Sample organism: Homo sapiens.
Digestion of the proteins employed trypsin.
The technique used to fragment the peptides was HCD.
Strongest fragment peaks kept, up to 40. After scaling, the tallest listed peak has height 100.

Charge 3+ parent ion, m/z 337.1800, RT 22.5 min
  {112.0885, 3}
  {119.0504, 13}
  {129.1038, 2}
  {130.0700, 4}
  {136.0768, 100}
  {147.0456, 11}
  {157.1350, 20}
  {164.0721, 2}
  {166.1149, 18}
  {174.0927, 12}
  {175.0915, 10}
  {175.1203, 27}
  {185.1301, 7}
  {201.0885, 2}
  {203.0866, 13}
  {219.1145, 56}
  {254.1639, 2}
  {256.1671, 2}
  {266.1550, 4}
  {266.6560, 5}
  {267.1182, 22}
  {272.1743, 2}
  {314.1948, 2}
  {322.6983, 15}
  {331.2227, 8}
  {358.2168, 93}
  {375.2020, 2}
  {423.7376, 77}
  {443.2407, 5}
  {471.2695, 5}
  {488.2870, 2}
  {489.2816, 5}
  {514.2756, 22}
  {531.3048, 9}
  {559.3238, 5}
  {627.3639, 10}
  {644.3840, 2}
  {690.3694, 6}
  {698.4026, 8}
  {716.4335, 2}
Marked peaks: 112.0885 immonium R-NH3; 136.0768 immonium Y; 157.1350 internal AL-CO; 166.1149 y2++; 175.0915 internal MA-CO; 175.1203 y1; 185.1301 internal AL; 201.0885 internal AE; 203.0866 internal MA; 256.1671 internal ALA; 266.1550 y4++; 267.1182 a2; 314.1948 y2-NH3; 322.6983 y5++; 331.2227 y2; 358.2168 y6++; 423.7376 y7++; 443.2407 y3-NH3; 514.2756 y4-NH3; 531.3048 y4; 627.3639 y5-NH3; 644.3840 y5; 698.4026 y6-NH3
Peptide candidates:
1) YMALAERR (0.90)
Formula: C43H72N14O12S | Theoretical neutral mass: 1008.5175 Da | Mass error: +0.7 ppm | Matched intensity: 78% | Organism: Homo sapiens